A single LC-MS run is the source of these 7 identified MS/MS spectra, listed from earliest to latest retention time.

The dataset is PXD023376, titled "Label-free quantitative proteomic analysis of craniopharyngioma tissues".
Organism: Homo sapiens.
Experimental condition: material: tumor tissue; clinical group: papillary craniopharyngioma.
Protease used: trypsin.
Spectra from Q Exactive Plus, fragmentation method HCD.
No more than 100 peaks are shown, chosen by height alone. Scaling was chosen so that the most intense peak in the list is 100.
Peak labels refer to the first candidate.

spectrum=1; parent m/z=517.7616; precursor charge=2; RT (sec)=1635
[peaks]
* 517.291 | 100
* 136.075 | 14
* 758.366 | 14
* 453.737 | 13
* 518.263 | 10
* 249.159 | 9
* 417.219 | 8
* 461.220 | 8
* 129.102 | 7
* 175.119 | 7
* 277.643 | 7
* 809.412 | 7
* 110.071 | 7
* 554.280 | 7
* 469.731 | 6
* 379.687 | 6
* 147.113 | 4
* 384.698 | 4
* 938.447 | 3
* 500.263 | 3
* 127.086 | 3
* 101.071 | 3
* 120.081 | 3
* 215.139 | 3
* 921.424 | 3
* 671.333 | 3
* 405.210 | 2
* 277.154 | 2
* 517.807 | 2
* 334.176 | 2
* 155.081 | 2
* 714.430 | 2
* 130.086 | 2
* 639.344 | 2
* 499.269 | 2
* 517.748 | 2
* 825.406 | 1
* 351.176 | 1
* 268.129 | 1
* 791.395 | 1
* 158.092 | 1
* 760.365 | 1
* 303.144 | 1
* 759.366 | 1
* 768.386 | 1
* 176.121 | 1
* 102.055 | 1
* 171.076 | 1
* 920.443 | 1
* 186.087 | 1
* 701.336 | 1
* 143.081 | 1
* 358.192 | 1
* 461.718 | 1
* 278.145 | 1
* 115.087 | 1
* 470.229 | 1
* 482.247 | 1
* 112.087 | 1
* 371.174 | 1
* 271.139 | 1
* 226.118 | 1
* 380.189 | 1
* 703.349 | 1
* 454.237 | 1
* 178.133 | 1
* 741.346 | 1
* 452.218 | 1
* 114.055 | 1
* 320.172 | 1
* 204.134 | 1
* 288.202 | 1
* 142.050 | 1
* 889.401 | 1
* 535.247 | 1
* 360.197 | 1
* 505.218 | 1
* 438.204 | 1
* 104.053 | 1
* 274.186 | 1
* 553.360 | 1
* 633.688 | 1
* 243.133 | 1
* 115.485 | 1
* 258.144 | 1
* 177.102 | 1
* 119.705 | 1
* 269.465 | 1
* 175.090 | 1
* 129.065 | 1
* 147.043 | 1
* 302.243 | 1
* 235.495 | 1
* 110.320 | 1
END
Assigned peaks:
101.071,Q immonium
110.071,H immonium
112.087,R-NH3 immonium
120.081,F immonium
136.075,Y immonium
158.092,y1-NH3
175.119,y1
176.121,y1 13C
186.087,internal GQ
249.159,a2
277.154,b2
277.643,y5 2+
278.145,y5 2+ 13C
334.176,b3
351.176,y6 2+
360.197,y3
371.174,y7-NH3 2+
379.687,y7 2+
380.189,y7 2+ 13C
417.219,y4
461.220,y8 2+
461.718,y8 2+ 13C
505.218,internal YGFH
554.280,y5
741.346,y7-NH3
758.366,y7
759.366,y7 13C
921.424,y8
Suggested sequence: LYGFHGGQR - confident
Mods: none | Calculated mass: 1033.5094 Da | Precursor neutral mass: 1033.509 Da

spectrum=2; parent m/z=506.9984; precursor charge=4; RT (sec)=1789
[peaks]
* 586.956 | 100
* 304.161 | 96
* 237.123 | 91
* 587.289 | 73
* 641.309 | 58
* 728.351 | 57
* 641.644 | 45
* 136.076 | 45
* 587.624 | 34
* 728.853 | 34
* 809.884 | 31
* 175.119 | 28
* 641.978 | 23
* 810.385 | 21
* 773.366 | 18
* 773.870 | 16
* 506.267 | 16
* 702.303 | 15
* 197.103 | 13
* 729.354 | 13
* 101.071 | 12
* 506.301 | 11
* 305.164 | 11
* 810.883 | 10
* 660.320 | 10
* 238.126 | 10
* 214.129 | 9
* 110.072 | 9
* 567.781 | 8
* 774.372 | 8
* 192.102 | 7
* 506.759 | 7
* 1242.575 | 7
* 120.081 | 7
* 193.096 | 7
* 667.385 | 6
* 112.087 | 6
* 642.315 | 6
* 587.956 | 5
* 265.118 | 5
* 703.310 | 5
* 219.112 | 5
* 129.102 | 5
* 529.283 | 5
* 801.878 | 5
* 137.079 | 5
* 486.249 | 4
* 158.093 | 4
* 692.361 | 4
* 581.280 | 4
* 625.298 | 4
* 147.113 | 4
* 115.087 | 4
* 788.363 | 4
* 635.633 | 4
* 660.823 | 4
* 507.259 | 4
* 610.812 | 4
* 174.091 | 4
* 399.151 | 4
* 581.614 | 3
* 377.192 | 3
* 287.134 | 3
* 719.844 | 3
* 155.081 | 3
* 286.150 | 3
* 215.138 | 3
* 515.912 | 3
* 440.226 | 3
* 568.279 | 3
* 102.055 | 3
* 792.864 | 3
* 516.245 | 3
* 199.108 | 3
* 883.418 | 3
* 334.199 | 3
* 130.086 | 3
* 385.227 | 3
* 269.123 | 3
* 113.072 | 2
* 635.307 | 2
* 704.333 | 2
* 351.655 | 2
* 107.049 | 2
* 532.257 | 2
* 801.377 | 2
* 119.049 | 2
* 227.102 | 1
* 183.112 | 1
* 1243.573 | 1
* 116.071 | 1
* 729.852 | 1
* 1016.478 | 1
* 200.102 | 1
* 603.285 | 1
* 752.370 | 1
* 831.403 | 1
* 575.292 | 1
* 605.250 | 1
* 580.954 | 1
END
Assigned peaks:
101.071,Q immonium
102.055,E immonium
112.087,R-NH3 immonium
136.076,Y immonium
137.079,Y immonium 13C
155.081,internal PG
158.093,y1-NH3
175.119,y1
199.108,internal PE-CO
214.129,internal GR
227.102,internal PE
237.123,a2
238.126,a2 13C
265.118,b2
286.150,y2-H2O
287.134,y2-NH3
304.161,y2
305.164,y2 13C
351.655,y6 2+
377.192,internal YGR
399.151,internal PGED
440.226,internal GRPE
486.249,y8 2+
515.912,y13 3+
516.245,y13 3+ 13C
567.781,y9 2+
568.279,y9 2+ 13C
575.292,b5
586.956,y15 3+
587.289,y15 3+ 13C
587.624,y15 3+ 13C2
587.956,y15 3+ 13C3
605.250,y5
641.309,y16 3+
641.644,y16 3+ 13C
641.978,y16 3+ 13C2
642.315,y16 3+ 13C3
660.320,y11 2+
660.823,y11 2+ 13C
702.303,y6
703.310,y6 13C
704.333,b6
773.366,y13 2+
773.870,y13 2+ 13C
774.372,y13 2+ 13C2
Suggested sequence: TYGRPEGQYLRPGEDER via the M+2 peak - confident
Mods: none | Calculated mass: 2021.9555 Da | Precursor neutral mass: 2023.964 Da (M+2 peak)

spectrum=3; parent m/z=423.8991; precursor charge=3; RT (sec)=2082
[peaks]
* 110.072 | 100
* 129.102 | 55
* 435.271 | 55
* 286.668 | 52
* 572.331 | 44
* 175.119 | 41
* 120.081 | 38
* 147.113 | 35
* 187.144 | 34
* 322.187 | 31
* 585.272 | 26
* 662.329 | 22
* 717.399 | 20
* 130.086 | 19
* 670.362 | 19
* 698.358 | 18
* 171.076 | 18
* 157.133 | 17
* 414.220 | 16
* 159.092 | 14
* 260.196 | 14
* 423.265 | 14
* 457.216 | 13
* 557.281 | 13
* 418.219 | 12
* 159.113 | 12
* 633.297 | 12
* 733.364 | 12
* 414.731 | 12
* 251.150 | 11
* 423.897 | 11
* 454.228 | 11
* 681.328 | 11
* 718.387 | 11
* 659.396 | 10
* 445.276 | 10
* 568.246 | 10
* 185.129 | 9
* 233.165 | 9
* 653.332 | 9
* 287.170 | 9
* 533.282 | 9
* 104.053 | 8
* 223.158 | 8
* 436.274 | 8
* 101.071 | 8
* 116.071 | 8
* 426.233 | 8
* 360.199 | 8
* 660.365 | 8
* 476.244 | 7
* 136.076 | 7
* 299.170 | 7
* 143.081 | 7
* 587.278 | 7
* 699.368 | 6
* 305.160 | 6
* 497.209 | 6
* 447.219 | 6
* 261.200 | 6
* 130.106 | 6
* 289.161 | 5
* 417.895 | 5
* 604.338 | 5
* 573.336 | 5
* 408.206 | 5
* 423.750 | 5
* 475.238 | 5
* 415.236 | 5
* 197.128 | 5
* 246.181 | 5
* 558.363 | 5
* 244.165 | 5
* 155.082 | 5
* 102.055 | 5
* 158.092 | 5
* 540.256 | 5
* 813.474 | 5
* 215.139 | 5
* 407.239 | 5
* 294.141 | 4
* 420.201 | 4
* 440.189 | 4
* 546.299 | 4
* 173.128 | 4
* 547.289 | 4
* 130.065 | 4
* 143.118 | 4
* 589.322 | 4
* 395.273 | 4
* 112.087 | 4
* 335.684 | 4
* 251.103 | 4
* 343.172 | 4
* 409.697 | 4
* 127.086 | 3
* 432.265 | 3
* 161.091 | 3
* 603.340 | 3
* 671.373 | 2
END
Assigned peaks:
101.071,a1
110.072,H immonium
112.087,R-NH3 immonium
120.081,F immonium
157.133,internal AI-CO
158.092,a2
175.119,y1
185.129,internal AI
251.150,internal IH
286.668,y4 2+
287.170,y4 2+ 13C
305.160,y2-NH3
322.187,y2
407.239,y7 2+
409.697,b8-NH3 2+
417.895,prec-H2O 3+
423.897,prec 3+
435.271,y3
436.274,y3 13C
440.189,b4-NH3
457.216,b4
497.209,b5-NH3
557.281,a6
568.246,b6-NH3
572.331,y4
573.336,y4 13C
585.272,b6
670.362,a7
681.328,b7-NH3
698.358,b7
813.474,y7
Suggested sequence: QGRN(deam)GAIHIFR - confident
Mods: deamidation on N4 | Calculated mass: 1268.6738 Da | Precursor neutral mass: 1268.675 Da

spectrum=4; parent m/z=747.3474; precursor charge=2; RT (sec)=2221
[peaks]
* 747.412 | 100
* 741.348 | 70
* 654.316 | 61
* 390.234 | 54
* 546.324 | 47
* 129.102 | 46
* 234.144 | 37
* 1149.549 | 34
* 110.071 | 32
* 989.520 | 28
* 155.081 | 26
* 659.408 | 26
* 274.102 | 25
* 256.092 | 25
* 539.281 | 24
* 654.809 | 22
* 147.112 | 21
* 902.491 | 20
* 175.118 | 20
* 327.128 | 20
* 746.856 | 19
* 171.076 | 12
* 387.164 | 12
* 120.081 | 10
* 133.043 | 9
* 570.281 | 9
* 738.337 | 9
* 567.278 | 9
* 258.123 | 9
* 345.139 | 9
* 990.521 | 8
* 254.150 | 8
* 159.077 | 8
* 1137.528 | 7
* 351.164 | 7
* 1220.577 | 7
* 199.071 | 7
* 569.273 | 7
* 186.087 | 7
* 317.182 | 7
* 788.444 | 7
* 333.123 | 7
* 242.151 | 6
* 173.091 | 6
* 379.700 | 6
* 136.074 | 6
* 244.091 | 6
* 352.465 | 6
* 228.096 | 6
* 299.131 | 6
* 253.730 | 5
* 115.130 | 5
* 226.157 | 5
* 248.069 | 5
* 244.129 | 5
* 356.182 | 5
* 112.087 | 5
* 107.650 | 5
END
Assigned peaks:
129.102,y1-H2O
133.043,C(cam) immonium
147.112,y1
155.081,internal TA-H2O
173.091,internal TA
234.144,y2
244.091,internal NE
244.129,internal GVS
248.069,internal C(cam)S
256.092,b3-H2O
274.102,b3
327.128,b4-H2O
333.123,internal TAC(cam)
345.139,b4
390.234,y4
546.324,y6
659.408,y7
738.337,prec-H2O 2+
788.444,y8
902.491,y9
989.520,y10
990.521,y10 13C
1149.549,y11
1220.577,y12
Suggested sequence: GDTAC(cam)SNEIGVGVSK - confident
Mods: carbamidomethylation on C5 | Calculated mass: 1492.6828 Da | Precursor neutral mass: 1492.680 Da

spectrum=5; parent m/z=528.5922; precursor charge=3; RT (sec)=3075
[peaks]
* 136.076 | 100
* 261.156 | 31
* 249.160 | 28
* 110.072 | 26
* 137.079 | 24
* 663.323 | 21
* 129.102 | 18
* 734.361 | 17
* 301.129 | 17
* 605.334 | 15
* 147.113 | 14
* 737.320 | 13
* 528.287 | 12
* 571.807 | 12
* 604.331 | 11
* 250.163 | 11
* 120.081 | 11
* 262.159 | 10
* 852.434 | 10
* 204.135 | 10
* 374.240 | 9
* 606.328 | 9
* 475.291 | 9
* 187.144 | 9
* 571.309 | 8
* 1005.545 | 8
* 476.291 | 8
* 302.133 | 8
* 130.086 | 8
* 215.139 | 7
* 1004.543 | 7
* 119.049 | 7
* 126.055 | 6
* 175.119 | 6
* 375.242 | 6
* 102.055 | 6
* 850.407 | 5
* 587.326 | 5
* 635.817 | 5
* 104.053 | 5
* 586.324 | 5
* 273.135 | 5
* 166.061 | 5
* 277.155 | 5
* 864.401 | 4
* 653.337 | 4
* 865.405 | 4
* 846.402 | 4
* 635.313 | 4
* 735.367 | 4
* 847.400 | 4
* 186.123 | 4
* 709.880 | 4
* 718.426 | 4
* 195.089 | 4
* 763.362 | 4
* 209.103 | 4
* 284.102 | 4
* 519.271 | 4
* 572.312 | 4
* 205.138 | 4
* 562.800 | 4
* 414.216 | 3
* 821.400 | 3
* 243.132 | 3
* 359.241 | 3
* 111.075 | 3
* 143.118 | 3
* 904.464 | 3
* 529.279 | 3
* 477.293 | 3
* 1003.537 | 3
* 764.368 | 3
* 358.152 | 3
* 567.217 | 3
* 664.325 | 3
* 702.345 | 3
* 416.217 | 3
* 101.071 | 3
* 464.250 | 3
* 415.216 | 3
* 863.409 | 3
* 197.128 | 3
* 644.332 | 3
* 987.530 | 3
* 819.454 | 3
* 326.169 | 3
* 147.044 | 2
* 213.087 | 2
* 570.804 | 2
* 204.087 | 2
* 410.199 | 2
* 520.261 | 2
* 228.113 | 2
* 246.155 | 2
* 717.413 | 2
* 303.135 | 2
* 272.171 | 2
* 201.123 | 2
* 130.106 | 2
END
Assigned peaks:
101.071,Q immonium
110.072,H immonium
111.075,H immonium 13C
175.119,y1
209.103,b2
246.155,y2
359.241,y3
519.271,y4
567.217,b5
663.323,y6
664.325,y6 13C
734.361,y7
735.367,y7 13C
737.320,b7
850.407,b8
904.464,y9
Suggested sequence: AHN(deam)QDLGLAGSC(cam)LAR - probable or AHNQ(deam)DLGLAGSC(cam)LAR - unlikely
Positional isomers that this scan does not fully resolve.
Mods: deamidation on N3 and carbamidomethylation on C12 | Calculated mass: 1582.7522 Da | Precursor neutral mass: 1582.755 Da

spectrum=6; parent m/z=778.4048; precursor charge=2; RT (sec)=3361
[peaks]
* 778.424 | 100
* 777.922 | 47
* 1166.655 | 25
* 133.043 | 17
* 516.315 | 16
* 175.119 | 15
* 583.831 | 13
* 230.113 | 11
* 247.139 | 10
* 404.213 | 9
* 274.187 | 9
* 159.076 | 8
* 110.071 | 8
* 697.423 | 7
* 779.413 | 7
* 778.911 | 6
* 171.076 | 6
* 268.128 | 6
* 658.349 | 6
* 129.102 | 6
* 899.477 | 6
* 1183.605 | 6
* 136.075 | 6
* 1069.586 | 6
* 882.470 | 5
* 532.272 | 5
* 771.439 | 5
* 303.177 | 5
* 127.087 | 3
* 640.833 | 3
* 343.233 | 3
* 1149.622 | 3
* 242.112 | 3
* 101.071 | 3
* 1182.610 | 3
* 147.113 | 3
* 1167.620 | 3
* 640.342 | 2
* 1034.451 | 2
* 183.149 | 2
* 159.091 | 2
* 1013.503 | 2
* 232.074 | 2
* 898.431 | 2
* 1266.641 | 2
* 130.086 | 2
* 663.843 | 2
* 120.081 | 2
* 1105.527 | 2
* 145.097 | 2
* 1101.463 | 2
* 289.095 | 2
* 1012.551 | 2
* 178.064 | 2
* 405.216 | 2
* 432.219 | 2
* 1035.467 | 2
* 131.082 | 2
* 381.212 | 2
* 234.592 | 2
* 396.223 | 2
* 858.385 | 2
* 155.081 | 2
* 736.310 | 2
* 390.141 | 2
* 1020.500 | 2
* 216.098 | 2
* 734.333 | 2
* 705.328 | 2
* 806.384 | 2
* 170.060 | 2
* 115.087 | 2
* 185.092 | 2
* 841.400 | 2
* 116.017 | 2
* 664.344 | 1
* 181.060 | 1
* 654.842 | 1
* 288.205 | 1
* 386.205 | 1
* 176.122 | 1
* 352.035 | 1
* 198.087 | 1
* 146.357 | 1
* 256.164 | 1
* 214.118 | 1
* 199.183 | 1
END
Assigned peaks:
101.071,Q immonium
129.102,y1-H2O
130.086,y1-NH3
131.082,a2
133.043,C(cam) immonium
147.113,y1
159.076,b2
230.113,b3
343.233,y3
390.141,b4
396.223,internal PGLQ
583.831,y11 2+
640.342,y6-H2O
654.842,y12-H2O 2+
658.349,y6
663.843,y12 2+
664.344,y12 2+ 13C
771.439,y7
882.470,y8-NH3
898.431,b9
899.477,y8
1069.586,y10
1149.622,y11-NH3
1166.655,y11
Suggested sequence: SAAC(cam)PGLQLSNNPVK - probable
Mods: carbamidomethylation on C4 | Calculated mass: 1554.7824 Da | Precursor neutral mass: 1554.795 Da

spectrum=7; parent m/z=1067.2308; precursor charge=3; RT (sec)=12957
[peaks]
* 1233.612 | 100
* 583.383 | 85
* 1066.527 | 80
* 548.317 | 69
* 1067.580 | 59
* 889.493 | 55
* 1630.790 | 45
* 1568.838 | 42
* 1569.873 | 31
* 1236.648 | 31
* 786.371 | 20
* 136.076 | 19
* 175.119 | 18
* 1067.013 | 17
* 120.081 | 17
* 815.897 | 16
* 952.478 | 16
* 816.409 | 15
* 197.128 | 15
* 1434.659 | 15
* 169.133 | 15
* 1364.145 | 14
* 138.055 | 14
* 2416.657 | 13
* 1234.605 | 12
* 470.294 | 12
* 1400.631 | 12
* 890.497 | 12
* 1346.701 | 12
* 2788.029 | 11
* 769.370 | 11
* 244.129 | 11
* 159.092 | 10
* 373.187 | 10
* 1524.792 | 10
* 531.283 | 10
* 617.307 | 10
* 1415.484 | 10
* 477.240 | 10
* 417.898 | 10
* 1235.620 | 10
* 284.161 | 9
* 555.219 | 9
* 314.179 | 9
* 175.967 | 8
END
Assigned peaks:
120.081,F immonium
136.076,Y immonium
169.133,internal PV-CO
175.119,y1
197.128,internal PV
244.129,b2
284.161,internal PVS
373.187,internal PFQ
470.294,b4
531.283,y4-NH3
548.317,y4
583.383,b5
617.307,y10 2+
815.897,y14 2+
889.493,y7
890.497,y7 13C
1233.612,y10
1234.605,y10 13C
1434.659,y12
1568.838,b14
1630.790,y14
Suggested sequence: KDILLPFQGQLDSIPVSNPSC(cam)PMIPLYR via the M+1 peak - probable
Mods: carbamidomethylation on C21 | Calculated mass: 3197.6617 Da | Precursor neutral mass: 3198.671 Da (M+1 peak)